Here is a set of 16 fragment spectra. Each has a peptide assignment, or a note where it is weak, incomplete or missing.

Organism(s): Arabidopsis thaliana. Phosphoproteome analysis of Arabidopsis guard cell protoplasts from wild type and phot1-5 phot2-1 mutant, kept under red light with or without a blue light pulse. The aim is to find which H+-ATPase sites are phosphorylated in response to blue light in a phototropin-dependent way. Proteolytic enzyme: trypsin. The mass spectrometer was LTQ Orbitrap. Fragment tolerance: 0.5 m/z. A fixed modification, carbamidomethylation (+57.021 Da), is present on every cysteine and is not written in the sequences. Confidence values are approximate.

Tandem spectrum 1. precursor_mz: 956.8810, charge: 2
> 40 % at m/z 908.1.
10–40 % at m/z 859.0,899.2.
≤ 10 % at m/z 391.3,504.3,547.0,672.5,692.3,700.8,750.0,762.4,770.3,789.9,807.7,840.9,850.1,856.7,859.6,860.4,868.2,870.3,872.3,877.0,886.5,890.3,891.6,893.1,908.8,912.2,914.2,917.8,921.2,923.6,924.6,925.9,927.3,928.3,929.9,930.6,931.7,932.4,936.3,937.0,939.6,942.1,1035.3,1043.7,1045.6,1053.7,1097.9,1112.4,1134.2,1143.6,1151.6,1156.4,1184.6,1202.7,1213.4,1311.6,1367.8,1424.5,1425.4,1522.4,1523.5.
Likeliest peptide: SNDDDSKS(+79.97)TIS(+79.97)VLSER - high
Formula: C69H119N21O38P2
Theoretical neutral mass: 1911.7500 Da
Share of listed intensity explained: 49%
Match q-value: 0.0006
What each peak is:
504.3 y4
770.3 y6
856.7 y14²⁺
762.4 b7
1143.6 b10
672.5 y6-H3PO4
886.5 y8-H3PO4
1053.7 y9-H3PO4
692.3 y12-H3PO4²⁺
750.0 y13-H3PO4²⁺
912.2 b8-NH3
932.4 b9-H3PO4
1311.6 b12-H3PO4
1424.5 b13-H3PO4
908.1 precursor-H3PO4²⁺
1425.4 b13-H3PO4 13C

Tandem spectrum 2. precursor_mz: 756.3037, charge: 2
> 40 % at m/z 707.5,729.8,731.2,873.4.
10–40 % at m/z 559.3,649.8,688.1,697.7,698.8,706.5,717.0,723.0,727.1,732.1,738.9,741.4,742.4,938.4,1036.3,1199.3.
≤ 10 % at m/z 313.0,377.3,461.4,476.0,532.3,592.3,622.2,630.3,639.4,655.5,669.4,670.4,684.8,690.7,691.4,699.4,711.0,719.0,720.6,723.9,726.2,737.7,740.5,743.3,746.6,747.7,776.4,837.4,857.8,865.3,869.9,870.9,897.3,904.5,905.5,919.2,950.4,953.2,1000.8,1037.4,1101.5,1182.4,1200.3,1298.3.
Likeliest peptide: VNVYYNEAS(+79.97)CGR - very high
Formula: C60H91N18O24PS
Theoretical neutral mass: 1510.5912 Da
Share of listed intensity explained: 41%
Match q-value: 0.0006
What each peak is:
559.3 y4
630.3 y5
873.4 y7
1036.3 y8
1199.3 y9
649.8 y10²⁺
313.0 b3
639.4 b5
461.4 y4-H3PO4
532.3 y5-H3PO4
938.4 y8-H3PO4
1101.5 y9-H3PO4
622.2 b5-NH3
865.3 b7-NH3
707.5 precursor-H3PO4²⁺
1037.4 y8 13C
1200.3 y9 13C

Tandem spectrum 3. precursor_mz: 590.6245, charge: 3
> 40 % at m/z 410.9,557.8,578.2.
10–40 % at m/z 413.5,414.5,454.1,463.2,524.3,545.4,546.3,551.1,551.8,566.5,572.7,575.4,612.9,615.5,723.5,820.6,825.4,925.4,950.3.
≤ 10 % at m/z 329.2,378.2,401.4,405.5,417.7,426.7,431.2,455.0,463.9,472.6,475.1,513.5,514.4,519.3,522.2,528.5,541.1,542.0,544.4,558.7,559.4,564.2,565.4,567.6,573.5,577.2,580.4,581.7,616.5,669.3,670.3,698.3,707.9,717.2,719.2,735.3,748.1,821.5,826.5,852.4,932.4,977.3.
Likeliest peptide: (+42.01)-STHSS(+79.97)ISQPPLPLAGR - very low; alternatively (+42.01)-STHS(+79.97)SISQPPLPLAGR - very low; alternatively (+42.01)-STHSSIS(+79.97)QPPLPLAGR - very low; alternatively (+42.01)-S(+79.97)THSSISQPPLPLAGR - very low
Positional isomers that this scan does not fully resolve.
What each peak is under the best match:
513.5 y5
723.5 y7
820.6 y8
410.9 y8²⁺
735.3 b6
950.3 b8
572.7 b10²⁺
852.4 b8-H3PO4
426.7 b8-H3PO4²⁺
580.4 b11-H3PO4²⁺
524.3 b5-H3PO4 or b9²⁺
557.8 precursor-H3PO4³⁺
821.5 y8 13C

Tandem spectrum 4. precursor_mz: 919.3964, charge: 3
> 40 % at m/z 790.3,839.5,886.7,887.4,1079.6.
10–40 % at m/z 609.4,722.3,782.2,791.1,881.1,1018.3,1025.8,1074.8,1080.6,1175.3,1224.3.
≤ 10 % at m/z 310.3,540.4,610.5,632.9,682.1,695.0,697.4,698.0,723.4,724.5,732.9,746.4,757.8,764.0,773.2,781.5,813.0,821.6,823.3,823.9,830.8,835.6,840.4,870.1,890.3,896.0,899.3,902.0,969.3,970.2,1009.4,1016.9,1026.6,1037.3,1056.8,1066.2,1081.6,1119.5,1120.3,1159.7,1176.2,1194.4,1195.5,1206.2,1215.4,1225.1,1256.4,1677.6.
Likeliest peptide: SS(+79.97)DNDSNRYKDEADPFLIPSDYK - low; alternatively S(+79.97)SDNDSNRYKDEADPFLIPSDYK - very low; alternatively SSDNDS(+79.97)NRYKDEADPFLIPSDYK - very low
Positional isomers that this scan does not fully resolve.
Protein match: (thale cress) hypothetical protein (At3g04470, A0A384KM82)
Protein positions: 574-596
What each peak is under the best match:
310.3 y2
609.4 y5
722.3 y6
835.6 y7
1079.6 y9
540.4 y9²⁺
698.0 y12²⁺
1119.5 b9
1677.6 b14
839.5 b14²⁺
1018.3 b17²⁺
1074.8 b18²⁺
1224.3 b21²⁺
632.9 b11-H3PO4²⁺
697.4 b12-H3PO4²⁺
732.9 b13-H3PO4²⁺
790.3 b14-H3PO4²⁺
969.3 b17-H3PO4²⁺
1025.8 b18-H3PO4²⁺
1175.3 b21-H3PO4²⁺
782.2 b7-H2O or b13²⁺
886.7 precursor-H3PO4³⁺
610.5 y5 13C
723.4 y6 13C
1080.6 y9 13C

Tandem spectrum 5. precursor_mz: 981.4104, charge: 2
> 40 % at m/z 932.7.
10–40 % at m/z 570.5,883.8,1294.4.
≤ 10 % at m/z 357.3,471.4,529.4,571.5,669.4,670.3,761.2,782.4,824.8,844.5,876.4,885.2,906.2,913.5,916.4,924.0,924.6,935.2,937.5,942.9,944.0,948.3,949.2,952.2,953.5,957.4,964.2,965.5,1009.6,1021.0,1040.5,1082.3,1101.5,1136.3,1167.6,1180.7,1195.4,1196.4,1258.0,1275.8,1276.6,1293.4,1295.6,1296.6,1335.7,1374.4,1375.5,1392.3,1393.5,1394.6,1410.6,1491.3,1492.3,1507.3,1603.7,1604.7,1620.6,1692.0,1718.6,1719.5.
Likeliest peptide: SAGES(+79.97)DS(+79.97)QEELVVNIPK - moderate; alternatively S(+79.97)AGESDS(+79.97)QEELVVNIPK - very low
Positional isomers that this scan does not fully resolve.
What each peak is under the best match:
357.3 y3
471.4 y4
570.5 y5
669.4 y6
782.4 y7
1335.7 y11
1293.4 b11
1392.3 b12
1491.3 b13
1718.6 b15
529.4 b6-H3PO4
1082.3 b10-H3PO4
1195.4 b11-H3PO4
1294.4 b12-H3PO4
1374.4 b12-H2O
1375.5 b12-NH3
1393.5 b13-H3PO4
1620.6 b15-H3PO4
932.7 precursor-H3PO4²⁺
571.5 y5 13C
670.3 y6 13C
1196.4 b11-H3PO4 13C
1394.6 b13-H3PO4 13C
1492.3 b13 13C
1719.5 b15 13C

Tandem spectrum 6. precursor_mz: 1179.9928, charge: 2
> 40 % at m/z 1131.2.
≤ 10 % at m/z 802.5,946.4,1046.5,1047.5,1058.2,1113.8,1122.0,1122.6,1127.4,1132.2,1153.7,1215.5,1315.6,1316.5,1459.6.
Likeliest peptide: SRSEINDEDEAS(+79.97)GEEELLEK - high
Formula: C91H148N25O46P
Theoretical neutral mass: 2357.9748 Da
Share of listed intensity explained: 88%
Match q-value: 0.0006
What each peak is:
946.4 y8
802.5 b7
1046.5 b9
1215.5 y11-H3PO4
1459.6 y13-H3PO4
1315.6 b12-H3PO4
1131.2 precursor-H3PO4²⁺
1047.5 b9 13C
1316.5 b12-H3PO4 13C

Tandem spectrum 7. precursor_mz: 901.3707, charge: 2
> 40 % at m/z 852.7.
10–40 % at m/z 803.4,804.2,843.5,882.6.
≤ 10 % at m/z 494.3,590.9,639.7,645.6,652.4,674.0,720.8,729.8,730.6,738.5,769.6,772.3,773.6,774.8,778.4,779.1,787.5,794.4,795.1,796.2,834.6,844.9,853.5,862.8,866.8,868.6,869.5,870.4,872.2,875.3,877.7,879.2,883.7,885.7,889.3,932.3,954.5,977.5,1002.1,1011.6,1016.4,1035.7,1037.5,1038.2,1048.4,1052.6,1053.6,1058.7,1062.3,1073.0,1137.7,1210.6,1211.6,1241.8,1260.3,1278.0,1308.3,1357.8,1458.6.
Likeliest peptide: (+42.01)-ADES(+79.97)PKS(+79.97)IYDFTVK - very high
Formula: C74H114N16O32P2
Theoretical neutral mass: 1800.7260 Da
Share of listed intensity explained: 47%
Protein match: Probable glutathione peroxidase 2 (GPX2, O04922)
Protein positions: 2-15
What each peak is:
494.3 y4
772.3 y6
1052.6 y8
787.5 y12²⁺
844.9 y13²⁺
1308.3 b10
868.6 y7-NH3
954.5 y8-H3PO4
738.5 y12-H3PO4²⁺
652.4 b6-H3PO4
932.3 b8-H3PO4
1210.6 b10-H3PO4
1458.6 b12-H3PO4
729.8 b12-H3PO4²⁺
889.3 a7
852.7 precursor-H3PO4²⁺
1211.6 b10-H3PO4 13C

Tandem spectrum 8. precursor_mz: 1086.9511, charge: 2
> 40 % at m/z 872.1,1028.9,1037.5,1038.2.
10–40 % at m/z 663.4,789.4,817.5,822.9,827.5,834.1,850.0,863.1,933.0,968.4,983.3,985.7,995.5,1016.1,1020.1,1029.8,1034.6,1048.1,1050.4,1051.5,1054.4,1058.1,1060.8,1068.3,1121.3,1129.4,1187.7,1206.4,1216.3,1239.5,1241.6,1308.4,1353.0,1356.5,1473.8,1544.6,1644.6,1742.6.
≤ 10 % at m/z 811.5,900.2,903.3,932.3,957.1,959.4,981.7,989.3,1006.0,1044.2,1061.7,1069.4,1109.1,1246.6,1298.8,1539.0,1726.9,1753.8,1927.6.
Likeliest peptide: IFGLPGDEKANVDDDS(+79.97)AQDS - moderate; alternatively IFGLPGDEKANVDDDSAQDS(+79.97) - very low
Positional isomers that this scan does not fully resolve.
What each peak is under the best match:
932.3 y8
1216.3 y11
1742.6 y16
872.1 y16²⁺
957.1 y18²⁺
1241.6 b12
1356.5 b13
1753.8 b16
1034.6 b19²⁺
834.1 y8-H3PO4
1246.6 y12-H3PO4
1644.6 y16-H3PO4
822.9 y16-H3PO4²⁺
981.7 y19-H3PO4²⁺
811.5 b8-H2O
1726.9 b17-H3PO4
1038.2 precursor-H3PO4²⁺

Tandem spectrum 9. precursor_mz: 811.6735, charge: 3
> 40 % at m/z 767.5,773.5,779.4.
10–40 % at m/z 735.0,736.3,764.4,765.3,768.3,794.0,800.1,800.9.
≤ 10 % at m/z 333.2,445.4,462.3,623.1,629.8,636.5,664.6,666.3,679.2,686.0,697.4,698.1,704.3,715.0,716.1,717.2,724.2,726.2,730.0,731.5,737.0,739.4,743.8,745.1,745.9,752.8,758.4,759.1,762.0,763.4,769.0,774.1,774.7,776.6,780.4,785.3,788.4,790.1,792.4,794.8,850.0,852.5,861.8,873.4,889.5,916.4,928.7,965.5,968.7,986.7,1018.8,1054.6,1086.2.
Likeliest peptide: LNGNGQEHDHSSTS(+79.97)PKSDEASR - low; alternatively LNGNGQEHDHSS(+79.97)TSPKSDEASR - very low; alternatively LNGNGQEHDHS(+79.97)STSPKSDEASR - very low
Positional isomers that this scan does not fully resolve.
Protein match: DNAJ heat shock N-terminal domain-containing protein (At1g21080, F4HWD5)
Protein positions: 330-351
What each peak is under the best match:
333.2 y3
462.3 y4
889.5 y8
666.3 y12²⁺
735.0 y13²⁺
736.3 y20³⁺
774.1 y21³⁺
965.5 b9
779.4 precursor-H3PO4³⁺

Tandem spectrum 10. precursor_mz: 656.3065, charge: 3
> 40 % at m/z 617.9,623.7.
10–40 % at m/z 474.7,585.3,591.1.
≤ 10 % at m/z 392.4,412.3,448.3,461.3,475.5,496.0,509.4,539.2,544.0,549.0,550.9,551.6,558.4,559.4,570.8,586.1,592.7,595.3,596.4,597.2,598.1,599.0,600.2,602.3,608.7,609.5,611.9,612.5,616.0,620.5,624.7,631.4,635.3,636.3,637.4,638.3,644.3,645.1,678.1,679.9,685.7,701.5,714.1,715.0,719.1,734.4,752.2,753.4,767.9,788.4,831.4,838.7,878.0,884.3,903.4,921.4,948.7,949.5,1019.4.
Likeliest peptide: RLS(+79.97)ALSGSS(+79.97)PVVNFGTSK - very low; alternatively RLSALSGS(+79.97)S(+79.97)PVVNFGTSK - very low; alternatively RLSALS(+79.97)GSS(+79.97)PVVNFGTSK - very low; alternatively RLS(+79.97)ALSGS(+79.97)SPVVNFGTSK - very low
Positional isomers that this scan does not fully resolve.
What each peak is under the best match:
539.2 y5
752.2 y7
474.7 y9²⁺
715.0 b13²⁺
788.4 b14²⁺
635.3 y6-H2O
636.3 y6-NH3
921.4 b9-H3PO4
559.4 b11-H3PO4²⁺
608.7 b11²⁺ or b12-H3PO4²⁺
623.7 precursor-H3PO4³⁺
753.4 y7 13C

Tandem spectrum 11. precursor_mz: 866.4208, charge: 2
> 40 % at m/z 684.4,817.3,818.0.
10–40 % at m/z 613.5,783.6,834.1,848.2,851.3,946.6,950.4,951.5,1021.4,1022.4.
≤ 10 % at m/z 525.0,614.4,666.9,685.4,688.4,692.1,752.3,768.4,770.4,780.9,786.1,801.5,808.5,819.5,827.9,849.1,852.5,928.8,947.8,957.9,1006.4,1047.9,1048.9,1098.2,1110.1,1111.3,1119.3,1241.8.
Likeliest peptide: DIVGS(+79.97)AYYVAPEVLR - very high
Formula: C76H119N18O26P
Theoretical neutral mass: 1730.8281 Da
Share of listed intensity explained: 65%
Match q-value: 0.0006
What each peak is:
613.5 y5
684.4 y6
783.6 y7
946.6 y8
688.4 b7-H3PO4
768.4 b7-H2O
851.3 b8-H3PO4
950.4 b9-H3PO4
1021.4 b10-H3PO4
817.3 precursor-H3PO4²⁺
614.4 y5 13C
685.4 y6 13C
852.5 b8-H3PO4 13C
947.8 y8 13C
951.5 b9-H3PO4 13C

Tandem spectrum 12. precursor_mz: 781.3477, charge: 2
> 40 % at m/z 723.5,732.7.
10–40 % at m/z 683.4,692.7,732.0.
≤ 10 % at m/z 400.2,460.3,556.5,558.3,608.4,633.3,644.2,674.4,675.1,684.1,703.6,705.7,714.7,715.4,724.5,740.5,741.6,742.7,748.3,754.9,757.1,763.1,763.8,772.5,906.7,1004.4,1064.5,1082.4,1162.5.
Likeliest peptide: SFRS(+79.97)PSPS(+79.97)GVPKR - very low; alternatively SFRS(+79.97)PS(+79.97)PSGVPKR - very low; alternatively S(+79.97)FRSPS(+79.97)PSGVPKR - very low; alternatively S(+79.97)FRSPSPS(+79.97)GVPKR - very low
Positional isomers that this scan does not fully resolve.
Protein match: Peptidyl-prolyl cis-trans isomerase CYP63 (CYP63, Q9LY75)
Protein positions: 400-412
What each peak is under the best match:
400.2 y3
723.5 y6
906.7 y9-H3PO4
460.3 b4-H3PO4
1064.5 b10-H3PO4
732.7 precursor-H3PO4²⁺

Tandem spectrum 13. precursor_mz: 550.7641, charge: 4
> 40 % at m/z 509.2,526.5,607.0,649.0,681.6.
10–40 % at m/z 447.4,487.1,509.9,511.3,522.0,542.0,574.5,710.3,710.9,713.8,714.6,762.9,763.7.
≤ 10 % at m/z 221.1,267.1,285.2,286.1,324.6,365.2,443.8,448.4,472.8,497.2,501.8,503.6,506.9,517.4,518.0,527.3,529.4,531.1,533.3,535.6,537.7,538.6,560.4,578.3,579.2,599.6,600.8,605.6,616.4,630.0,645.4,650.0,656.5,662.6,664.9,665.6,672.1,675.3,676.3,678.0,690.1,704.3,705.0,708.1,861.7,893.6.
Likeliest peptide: ASGS(+79.97)PPVPVMHS(+79.97)PPRPVTVK - moderate; alternatively AS(+79.97)GSPPVPVMHS(+79.97)PPRPVTVK - very low
Positional isomers that this scan does not fully resolve.
What each peak is under the best match:
447.4 y8²⁺
599.6 y10²⁺
664.9 y11²⁺
762.9 y13²⁺
509.2 y13³⁺
574.5 y15³⁺
607.0 y16³⁺
681.6 y18³⁺
710.3 y19³⁺
676.3 b7
649.0 y18-H3PO4³⁺
285.2 b4-H3PO4
578.3 b7-H3PO4
675.3 b8-H3PO4
522.0 b11-H3PO4²⁺
542.0 y14³⁺ or y15-H3PO4³⁺
526.5 precursor-H3PO4⁴⁺
579.2 b7-H3PO4 13C

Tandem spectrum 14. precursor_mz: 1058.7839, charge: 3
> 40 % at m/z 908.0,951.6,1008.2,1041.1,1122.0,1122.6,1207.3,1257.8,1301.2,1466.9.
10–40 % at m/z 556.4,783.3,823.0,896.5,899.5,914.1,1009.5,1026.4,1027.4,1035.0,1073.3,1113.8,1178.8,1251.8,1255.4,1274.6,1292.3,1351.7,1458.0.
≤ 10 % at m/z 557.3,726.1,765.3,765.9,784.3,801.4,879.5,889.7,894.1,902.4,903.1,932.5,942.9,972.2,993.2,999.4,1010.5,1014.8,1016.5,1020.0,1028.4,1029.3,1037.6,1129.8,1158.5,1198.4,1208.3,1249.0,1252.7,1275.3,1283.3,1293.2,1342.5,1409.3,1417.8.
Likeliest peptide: EIDDTSTGIIDISGLNY(+79.97)ESDDHNTNNNK - low; alternatively EIDDTSTGIIDISGLNYES(+79.97)DDHNTNNNK - very low; alternatively EIDDTSTGIIDISGLNYESDDHNT(+79.97)NNNK - very low
Positional isomers that this scan does not fully resolve.
What each peak is under the best match:
1158.5 y10
879.5 y14²⁺
908.0 y15²⁺
951.6 y16²⁺
1008.2 y17²⁺
1122.0 y19²⁺
1178.8 y20²⁺
1207.3 y21²⁺
1257.8 y22²⁺
1301.2 y23²⁺
1351.7 y24²⁺
1409.3 y25²⁺
1466.9 y26²⁺
932.5 b9
1417.8 b14
801.4 b8-H2O
765.9 b15²⁺ or y12²⁺
823.0 b16²⁺ or y13²⁺
1342.5 b13-H2O or y24-H2O²⁺

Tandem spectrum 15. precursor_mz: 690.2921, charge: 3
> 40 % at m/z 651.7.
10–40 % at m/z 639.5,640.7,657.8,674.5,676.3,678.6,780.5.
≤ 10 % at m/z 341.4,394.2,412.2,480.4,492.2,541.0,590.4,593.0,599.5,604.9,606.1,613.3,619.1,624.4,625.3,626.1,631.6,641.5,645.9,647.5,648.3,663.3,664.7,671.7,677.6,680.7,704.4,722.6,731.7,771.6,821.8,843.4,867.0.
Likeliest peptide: ERGS(+79.97)PDYGRGAS(+79.97)PVAAYR - high
Formula: C81H127N27O33P2
Theoretical neutral mass: 2067.8565 Da
Share of listed intensity explained: 36%
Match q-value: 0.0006
What each peak is:
676.3 y6
674.5 y12²⁺
780.5 y14²⁺
625.3 y12-H3PO4²⁺
412.2 b4-H3PO4
492.2 b4-H2O
704.4 b6-H2O
394.2 b7-H3PO4²⁺
604.9 b11-H2O²⁺
648.3 b12-H3PO4²⁺
657.8 precursor-H3PO4³⁺

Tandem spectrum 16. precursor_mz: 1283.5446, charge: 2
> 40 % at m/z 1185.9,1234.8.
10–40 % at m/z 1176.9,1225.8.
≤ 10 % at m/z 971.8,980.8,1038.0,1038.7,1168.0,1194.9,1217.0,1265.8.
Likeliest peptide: (+42.01)-S(+79.97)SDDERDEKELSLTS(+79.97)PEVVTK - very low; alternatively (+42.01)-SS(+79.97)DDERDEKELSLTS(+79.97)PEVVTK - very low; alternatively (+42.01)-SSDDERDEKELS(+79.97)LTS(+79.97)PEVVTK - very low; alternatively (+42.01)-S(+79.97)S(+79.97)DDERDEKELSLTSPEVVTK - very low
Positional isomers that this scan does not fully resolve.
What each peak is under the best match:
1234.8 precursor-H3PO4²⁺